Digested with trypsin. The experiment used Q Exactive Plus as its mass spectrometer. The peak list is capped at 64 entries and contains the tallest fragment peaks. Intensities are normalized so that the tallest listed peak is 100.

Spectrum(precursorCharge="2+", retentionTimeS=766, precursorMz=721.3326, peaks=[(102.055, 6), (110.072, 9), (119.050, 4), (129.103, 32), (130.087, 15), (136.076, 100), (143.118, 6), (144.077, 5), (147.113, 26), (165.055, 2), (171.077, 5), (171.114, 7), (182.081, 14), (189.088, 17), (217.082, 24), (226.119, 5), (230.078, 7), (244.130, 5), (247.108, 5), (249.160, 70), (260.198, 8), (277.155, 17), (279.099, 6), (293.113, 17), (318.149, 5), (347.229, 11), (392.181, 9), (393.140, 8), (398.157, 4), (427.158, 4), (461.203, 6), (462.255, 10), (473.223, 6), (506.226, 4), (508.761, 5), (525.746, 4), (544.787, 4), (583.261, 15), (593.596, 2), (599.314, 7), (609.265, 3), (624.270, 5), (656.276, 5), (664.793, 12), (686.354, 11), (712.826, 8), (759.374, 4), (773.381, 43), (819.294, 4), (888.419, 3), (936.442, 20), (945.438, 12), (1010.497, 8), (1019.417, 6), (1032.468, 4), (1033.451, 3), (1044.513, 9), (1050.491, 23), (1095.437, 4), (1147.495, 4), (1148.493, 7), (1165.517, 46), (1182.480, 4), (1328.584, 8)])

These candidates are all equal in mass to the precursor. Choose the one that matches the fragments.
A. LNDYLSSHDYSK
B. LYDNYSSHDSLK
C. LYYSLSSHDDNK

LYDNYSSHDSLK, candidate B. b and y ions with a match: 5 for A, 19 for B and 6 for C.

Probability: 99%
Assigned peaks: 136.076: Imm-Y | 249.160: a2+ | 1165.517: y10+ | 773.381: y7+ | 129.103: y1-H2O+ | 147.113: y1+ | 1050.491: y9+ | 936.442: y8+ | 277.155: b2+ | 130.087: y1-NH3+ | 583.261: y10++ | 664.793: y11++ | 347.229: y3+ | 686.354: y6+ | 462.255: y4+ | 392.181: b3+ | 110.072: Imm-H | 393.140: int YDN | 260.198: y2+ | 712.826: parent-NH3++ | 1328.584: y11+ | 230.078: int DN | 599.314: y5+ | 1148.493: y10-NH3+ | 279.099: int YD | 656.276: y11-NH3++ | 427.158: int SSHD | 1182.480: b10+ | 1147.495: y10-H2O+ | 525.746: y9++ | 1095.437: b9+ | 1032.468: y9-H2O+ | 506.226: b4+ | 1033.451: y9-NH3+